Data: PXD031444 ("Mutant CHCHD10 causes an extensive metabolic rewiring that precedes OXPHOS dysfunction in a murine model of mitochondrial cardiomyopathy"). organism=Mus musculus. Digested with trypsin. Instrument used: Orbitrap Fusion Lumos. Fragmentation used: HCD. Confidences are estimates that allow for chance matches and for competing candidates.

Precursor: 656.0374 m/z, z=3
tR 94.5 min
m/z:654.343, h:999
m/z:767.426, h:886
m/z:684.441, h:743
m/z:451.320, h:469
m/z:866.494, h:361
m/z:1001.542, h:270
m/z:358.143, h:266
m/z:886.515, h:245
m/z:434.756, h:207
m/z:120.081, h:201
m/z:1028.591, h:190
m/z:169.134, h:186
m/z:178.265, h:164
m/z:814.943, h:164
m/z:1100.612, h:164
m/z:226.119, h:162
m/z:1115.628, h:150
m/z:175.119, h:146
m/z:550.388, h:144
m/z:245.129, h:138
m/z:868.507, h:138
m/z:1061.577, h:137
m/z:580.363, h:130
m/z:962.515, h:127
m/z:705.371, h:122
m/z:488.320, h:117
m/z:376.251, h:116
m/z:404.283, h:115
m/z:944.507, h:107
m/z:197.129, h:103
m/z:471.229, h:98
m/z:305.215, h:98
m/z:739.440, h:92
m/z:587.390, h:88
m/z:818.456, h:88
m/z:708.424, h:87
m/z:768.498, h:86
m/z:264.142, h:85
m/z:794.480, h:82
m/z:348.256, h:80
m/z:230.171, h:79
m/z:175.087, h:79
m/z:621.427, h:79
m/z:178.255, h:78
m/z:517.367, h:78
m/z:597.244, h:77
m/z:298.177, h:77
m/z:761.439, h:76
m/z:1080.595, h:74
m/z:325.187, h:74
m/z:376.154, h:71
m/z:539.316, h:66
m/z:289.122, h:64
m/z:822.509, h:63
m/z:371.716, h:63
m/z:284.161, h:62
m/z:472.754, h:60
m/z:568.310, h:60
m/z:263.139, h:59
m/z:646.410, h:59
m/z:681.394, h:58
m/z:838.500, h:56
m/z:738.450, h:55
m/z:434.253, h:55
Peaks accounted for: {"175.12": "y(1)", "488.32": "y(4)", "587.39": "y(5)", "684.44": "y(6)", "886.52": "y(7)", "1001.54": "y(8)", "1100.61": "y(9)", "376.25": "b(1)", "539.32": "b(2)", "654.34": "b(3)", "767.43": "b(4)", "866.49": "b(5)", "1080.60": "b(7)", "868.51": "y(7)-H2O", "434.76": "y(7)-H2O++", "348.26": "a(1)", "838.50": "a(5)", "169.13": "internal-PV-CO", "197.13": "internal-PV", "298.18": "internal-PVT", "305.22": "intact tag"}
Best match: [TMTpro]-AYDLVVDW[Oxidation]PVTLVR (very likely, 90%)
Monoisotopic mass: 1965.0896 Da
Matched intensity: 52%
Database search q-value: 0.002
Source protein: NADH dehydrogenase [ubiquinone] 1 beta subcomplex subunit 10 (Ndufb10, Q9DCS9)
Protein's organism: Mus musculus
Observed mass: 1965.090 Da